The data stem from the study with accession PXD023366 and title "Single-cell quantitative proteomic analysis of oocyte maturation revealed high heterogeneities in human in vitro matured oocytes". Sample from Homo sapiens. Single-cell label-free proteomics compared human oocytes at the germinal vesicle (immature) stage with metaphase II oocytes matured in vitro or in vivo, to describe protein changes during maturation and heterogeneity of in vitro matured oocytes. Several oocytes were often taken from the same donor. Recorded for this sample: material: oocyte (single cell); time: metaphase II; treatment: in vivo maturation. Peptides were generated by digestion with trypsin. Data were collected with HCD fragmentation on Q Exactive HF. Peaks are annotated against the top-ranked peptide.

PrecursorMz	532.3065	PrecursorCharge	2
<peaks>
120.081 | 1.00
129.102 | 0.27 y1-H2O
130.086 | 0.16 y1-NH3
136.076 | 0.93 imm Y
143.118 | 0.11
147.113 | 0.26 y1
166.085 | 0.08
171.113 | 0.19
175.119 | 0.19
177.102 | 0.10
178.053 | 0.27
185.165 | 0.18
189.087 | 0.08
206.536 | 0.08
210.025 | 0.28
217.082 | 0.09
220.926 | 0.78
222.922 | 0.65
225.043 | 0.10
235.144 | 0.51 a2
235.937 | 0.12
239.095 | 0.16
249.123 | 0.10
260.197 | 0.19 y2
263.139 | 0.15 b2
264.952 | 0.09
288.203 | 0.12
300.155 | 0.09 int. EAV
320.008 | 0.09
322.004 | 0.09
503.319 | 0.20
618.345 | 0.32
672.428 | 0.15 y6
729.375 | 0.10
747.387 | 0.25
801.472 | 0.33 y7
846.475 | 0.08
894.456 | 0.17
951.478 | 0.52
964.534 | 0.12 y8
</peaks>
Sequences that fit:
  VYEAVELLK [99%]
Elemental formula: C50H82N10O15 | Calculated monoisotopic mass: 1062.5961 Da | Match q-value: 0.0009 | Protein match: Gem-associated protein 5 (GEMIN5, Q8TEQ6)
Probable co-eluting peptide: LGFEDGSVLK, charge 2, m/z 532.79; its peaks: 171.113 [b2], 503.319 [y5], 618.345 [y6], 747.387 [y7], 894.456 [y8], 951.478 [y9]